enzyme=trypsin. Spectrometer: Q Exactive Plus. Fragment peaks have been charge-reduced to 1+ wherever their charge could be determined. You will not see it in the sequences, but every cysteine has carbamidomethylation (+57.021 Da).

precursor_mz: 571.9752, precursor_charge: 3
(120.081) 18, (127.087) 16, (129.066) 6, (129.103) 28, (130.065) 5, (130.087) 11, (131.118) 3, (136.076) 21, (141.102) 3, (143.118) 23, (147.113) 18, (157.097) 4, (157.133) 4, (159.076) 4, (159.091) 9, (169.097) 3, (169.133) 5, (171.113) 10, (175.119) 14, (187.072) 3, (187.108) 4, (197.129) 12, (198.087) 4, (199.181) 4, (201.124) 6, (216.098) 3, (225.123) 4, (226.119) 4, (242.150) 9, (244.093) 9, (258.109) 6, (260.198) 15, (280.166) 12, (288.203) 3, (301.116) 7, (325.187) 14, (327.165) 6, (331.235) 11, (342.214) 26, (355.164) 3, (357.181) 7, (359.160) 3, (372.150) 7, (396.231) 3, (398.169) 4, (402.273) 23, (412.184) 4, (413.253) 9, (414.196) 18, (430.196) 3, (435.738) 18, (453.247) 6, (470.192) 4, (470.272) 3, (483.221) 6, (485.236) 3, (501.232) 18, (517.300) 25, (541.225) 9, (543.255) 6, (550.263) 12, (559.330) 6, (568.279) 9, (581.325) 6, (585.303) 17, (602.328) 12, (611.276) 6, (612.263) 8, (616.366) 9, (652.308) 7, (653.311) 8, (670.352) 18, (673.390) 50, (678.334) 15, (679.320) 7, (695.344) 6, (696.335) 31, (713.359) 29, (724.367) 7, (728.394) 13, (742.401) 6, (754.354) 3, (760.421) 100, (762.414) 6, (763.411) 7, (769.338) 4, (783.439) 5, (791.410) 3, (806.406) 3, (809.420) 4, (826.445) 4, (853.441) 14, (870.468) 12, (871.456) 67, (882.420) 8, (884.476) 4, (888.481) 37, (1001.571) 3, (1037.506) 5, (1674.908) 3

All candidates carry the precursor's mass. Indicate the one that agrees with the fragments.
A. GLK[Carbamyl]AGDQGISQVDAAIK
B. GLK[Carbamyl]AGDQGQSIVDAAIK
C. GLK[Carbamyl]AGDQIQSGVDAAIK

Choice C (GLK[Carbamyl]AGDQIQSGVDAAIK). In terms of matched b and y ions, the counts are 14 for A, 14 for B and 18 for C.

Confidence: 85%
Next best: [Carbamyl]-GLKAGDQIQSGVDAAIK (5%)
Ion assignments, assuming the first: y1 +K at 147.113; y2 +I at 260.198; y3 +A at 331.235; y4 +A at 402.273; y5 +D at 517.300; y6 +V at 616.366; y7 +G at 673.390; y8 +S at 760.421; y9 +Q at 888.481; y10 +I at 1001.571; b2 +GL at 171.113; b3 +K[Carbamyl] at 342.214; b4 +A at 413.253; b5 +G at 470.272; b6 +D at 585.303; b7 +Q at 713.359; b7(2+) at 357.181; b8 +I at 826.445; y1-H2O at 129.103; y1-NH3 at 130.087; y9-H2O at 870.468; y9-NH3 at 871.456; y9-H2O(2+) at 435.738; y15-H2O(2+) at 763.411; b3-NH3 at 325.187; b5-NH3 at 453.247; b6-NH3 at 568.279; b7-H2O at 695.344; b7-NH3 at 696.335; b8-NH3 at 809.420; a2 at 143.118; int(AG) at 129.066; int(GV) at 157.097; int(DA-CO) at 159.076; int(DA) at 187.072; int(QS-H2O) at 198.087; int(QS) at 216.098; int(QI) at 242.150; int(DQ) at 244.093; int(DAA) at 258.109; int(GDQ) at 301.116; int(SGVD) at 359.160; int(AGDQ) at 372.150; int(DQIQ) at 485.236